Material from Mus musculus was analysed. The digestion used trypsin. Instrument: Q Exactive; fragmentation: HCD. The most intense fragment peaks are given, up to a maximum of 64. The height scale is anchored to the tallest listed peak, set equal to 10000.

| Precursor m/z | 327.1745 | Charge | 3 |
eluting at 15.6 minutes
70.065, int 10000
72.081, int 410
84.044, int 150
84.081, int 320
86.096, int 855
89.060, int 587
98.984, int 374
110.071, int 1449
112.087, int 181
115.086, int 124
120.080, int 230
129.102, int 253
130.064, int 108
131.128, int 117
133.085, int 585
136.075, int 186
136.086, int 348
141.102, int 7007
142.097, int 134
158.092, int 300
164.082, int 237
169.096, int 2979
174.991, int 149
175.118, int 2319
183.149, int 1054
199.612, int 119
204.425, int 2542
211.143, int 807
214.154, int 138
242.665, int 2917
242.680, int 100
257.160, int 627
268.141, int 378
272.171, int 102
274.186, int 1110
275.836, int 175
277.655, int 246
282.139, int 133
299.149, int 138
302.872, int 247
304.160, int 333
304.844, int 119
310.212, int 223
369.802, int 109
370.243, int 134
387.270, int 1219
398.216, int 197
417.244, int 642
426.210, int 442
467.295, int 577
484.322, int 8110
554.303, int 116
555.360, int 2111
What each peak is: y1+ = 175.118, y2+ = 304.160, y3+ = 417.244, y4+ = 554.303, y4++ = 277.655, b1+ = 164.082, b3+ = 426.210, b4++ = 282.139, y1-NH3+ = 158.092, a1+ = 136.086, a2+ = 299.149, a3+ = 398.216, imm V = 72.081, imm E-H2O = 84.044, imm L/I = 86.096, imm H = 110.071, imm R-NH3 = 112.087, imm Y = 136.075
Match: [+26.0157]-HYVHLER
Confidence: 0.70
Close rivals: anything else (0.30)